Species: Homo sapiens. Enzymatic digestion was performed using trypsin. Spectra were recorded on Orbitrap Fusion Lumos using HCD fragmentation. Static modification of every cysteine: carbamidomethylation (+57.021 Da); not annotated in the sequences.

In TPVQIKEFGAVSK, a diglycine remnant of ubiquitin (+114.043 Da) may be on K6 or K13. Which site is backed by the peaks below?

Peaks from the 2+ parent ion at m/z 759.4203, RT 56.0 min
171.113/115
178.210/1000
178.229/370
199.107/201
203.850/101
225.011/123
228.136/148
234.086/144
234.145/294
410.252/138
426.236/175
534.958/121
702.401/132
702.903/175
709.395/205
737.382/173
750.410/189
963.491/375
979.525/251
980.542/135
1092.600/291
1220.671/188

The fragment evidence, y2 at 234.145 and y7 at 737.382, agrees with K6 but not with K13. So it is K6: TPVQIK[GG]EFGAVSK.

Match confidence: near certain, 99%
Annotation: y2 at 234.145, y9 at 1092.600, y8 at 979.525, b2 at 199.107, precursor-H2O++ at 750.410, y10 at 1220.671, b4 at 426.236, y7 at 737.382, internal-GAV at 228.136, a2 at 171.113